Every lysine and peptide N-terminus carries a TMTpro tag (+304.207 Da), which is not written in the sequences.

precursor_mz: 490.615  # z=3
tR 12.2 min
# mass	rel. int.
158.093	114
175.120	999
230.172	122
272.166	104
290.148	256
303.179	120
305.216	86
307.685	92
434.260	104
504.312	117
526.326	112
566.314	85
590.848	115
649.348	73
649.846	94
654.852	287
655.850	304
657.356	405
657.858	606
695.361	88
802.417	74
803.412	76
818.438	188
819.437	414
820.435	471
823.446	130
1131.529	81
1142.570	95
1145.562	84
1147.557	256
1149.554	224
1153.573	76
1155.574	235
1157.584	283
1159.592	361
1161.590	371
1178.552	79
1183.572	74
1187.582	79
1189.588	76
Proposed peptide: EGQKEDR
Confidence: highly likely
Mods: only the fixed ones
Calculated monoisotopic mass: 1468.8131 Da
Intensity explained: 22%
Cleavages seen: 4 of 6
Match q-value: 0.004
Species: Mus musculus
Order taken from the database: G2-K4
Fragment annotation: 175.12 = y1; 290.15 = y2; 590.85 = b5 2+; 158.09 = y1-NH3; 526.33 = b4 2+; 434.26 = b1; 305.22 = intact tag

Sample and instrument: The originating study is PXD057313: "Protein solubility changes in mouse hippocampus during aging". Material from Mus musculus was analysed. Recorded for this sample: run type: fraction series; material: hippocampus; fraction: 27. The peptides result from digestion with trypsin. For these measurements the instrument was Orbitrap Exploris 480 and fragmentation was done by HCD.